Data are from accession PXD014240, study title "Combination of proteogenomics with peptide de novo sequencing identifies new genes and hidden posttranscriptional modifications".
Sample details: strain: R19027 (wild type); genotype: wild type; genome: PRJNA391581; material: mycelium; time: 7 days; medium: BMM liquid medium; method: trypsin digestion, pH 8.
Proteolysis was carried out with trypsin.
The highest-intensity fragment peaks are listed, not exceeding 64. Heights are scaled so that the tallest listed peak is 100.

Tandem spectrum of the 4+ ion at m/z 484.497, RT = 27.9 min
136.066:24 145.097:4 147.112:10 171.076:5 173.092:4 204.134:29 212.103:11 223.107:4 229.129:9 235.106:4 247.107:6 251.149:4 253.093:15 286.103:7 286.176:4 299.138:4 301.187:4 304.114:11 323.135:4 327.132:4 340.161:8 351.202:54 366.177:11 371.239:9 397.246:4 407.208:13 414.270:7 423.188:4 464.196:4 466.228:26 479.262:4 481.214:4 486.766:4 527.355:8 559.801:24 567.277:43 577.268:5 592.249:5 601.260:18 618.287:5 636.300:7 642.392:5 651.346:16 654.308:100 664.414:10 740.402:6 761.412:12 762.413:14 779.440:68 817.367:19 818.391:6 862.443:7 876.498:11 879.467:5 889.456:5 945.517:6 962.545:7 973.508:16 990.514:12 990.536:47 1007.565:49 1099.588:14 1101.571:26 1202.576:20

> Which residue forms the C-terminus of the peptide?
It is lysine (K).

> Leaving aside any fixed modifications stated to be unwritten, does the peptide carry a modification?
No modifications to list.

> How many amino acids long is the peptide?
17 residues in total.

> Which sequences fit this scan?
KTAIIHDPNQYSTDFGK [99%]

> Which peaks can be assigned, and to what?
mz,ion
654.308,y6
779.440,b7
351.202,y3
990.536,b9
567.277,y5
204.134,y2
466.228,y4
1101.571,b10-NH3
559.801,b10^2
817.367,y7
973.508,b9-NH3
253.093,internal-HD
762.413,b7-NH3
212.103,internal-PN
876.498,b8
304.114,internal-STD
366.177,internal-IHD
664.414,b6
147.112,y1
527.355,b5
340.161,internal-PNQ
962.545,a9
286.103,internal-STD-H2O
636.300,y6-H2O
414.270,b4
286.176,internal-TAI
486.766,b9-H2O^2
251.149,internal-IH
145.097,internal-TA-CO
301.187,b3
397.246,b4-NH3
479.262,internal-IIHD
327.132,internal-DPN
173.092,internal-TA